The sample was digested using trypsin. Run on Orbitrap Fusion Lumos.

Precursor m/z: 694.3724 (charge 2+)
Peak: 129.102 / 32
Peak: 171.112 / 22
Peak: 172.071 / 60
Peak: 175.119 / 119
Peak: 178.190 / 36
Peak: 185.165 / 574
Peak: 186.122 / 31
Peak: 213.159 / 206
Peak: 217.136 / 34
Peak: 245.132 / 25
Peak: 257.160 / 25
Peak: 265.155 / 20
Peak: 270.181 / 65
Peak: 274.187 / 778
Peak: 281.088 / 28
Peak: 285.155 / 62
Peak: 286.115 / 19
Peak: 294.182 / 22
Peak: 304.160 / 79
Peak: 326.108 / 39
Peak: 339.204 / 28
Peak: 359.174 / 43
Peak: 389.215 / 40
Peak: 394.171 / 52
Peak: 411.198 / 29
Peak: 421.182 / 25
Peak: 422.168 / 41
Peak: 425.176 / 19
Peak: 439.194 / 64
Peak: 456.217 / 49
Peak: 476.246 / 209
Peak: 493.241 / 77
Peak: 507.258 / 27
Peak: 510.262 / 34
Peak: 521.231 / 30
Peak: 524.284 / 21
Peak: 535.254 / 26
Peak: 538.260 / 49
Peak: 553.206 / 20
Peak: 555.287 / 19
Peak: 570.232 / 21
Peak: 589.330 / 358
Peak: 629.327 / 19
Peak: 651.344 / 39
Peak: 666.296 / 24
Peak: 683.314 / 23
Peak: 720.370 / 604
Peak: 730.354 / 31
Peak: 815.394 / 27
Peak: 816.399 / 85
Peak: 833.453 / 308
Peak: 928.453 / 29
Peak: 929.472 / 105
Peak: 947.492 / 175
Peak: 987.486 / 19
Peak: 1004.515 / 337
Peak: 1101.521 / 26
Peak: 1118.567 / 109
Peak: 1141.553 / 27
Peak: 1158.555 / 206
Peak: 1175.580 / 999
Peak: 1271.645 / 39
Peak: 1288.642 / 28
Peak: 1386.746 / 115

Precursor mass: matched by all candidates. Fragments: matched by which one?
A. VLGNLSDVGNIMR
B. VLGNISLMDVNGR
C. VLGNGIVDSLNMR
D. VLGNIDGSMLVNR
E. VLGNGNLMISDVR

E fits best. b and y ions with a match: 7 for A, 7 for B, 8 for C, 7 for D and 14 for E.

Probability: 99%
Peak assignments: 171.112 [int(LG)], 172.071 [int(GN)], 175.119 [y1+], 185.165 [a2+], 213.159 [b2+], 217.136 [int(LM-CO)], 245.132 [int(LM)], 257.160 [y2-NH3+], 270.181 [b3+], 274.187 [y2+], 285.155 [int(LGN)], 286.115 [int(NGN)], 359.174 [int(NLM)], 389.215 [y3+], 476.246 [y4+], 538.260 [b6-NH3+], 555.287 [b6+], 589.330 [y5+], 651.344 [b7-NH3+], 720.370 [y6+], 833.453 [y7+], 947.492 [y8+], 987.486 [y9-NH3+], 1004.515 [y9+], 1118.567 [y10+], 1158.555 [y11-NH3+], 1175.580 [y11+], 1271.645 [y12-NH3+]